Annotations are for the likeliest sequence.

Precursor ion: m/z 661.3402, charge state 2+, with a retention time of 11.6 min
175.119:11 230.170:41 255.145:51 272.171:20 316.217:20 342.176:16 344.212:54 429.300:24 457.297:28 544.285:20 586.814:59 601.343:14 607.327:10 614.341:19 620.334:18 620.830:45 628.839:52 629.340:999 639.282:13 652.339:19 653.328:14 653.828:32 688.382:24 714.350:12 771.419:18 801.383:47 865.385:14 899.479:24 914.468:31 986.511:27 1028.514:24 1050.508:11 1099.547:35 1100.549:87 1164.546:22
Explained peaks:
mz,ion
175.12,y1
230.17,whole tag
255.15,y2-NH3
272.17,y2
316.22,a1
342.18,y3-NH3
344.21,b1
429.30,a2
457.30,b2
629.34,precursor-CH4SO++
652.34,precursor-H2O++
688.38,b5
714.35,y7-CH4SO
771.42,b6-CH4SO
801.38,y8-CH4SO
865.39,y8
899.48,b7-CH4SO
914.47,y9-CH4SO
986.51,b8-CH4SO
1050.51,b8
Peptide: [TMT6plex]-NISGSM[Oxidation]QSPR [very high]
Elemental formula: C50[13C]4H93N16[15N]O19S
Precursor mass error: -0.0 ppm
Share of listed intensity explained: 76%
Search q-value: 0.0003
Neutral mass: 1320.666 Da

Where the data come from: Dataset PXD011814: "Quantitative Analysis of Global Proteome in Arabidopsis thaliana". This one is from Arabidopsis thaliana. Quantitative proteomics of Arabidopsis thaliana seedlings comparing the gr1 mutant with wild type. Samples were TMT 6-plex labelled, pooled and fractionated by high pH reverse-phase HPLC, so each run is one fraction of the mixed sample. Sample conditions: material: seedling. Enzymatic digestion was performed using trypsin. The instrument in this experiment was Q Exactive; ions were fragmented by HCD.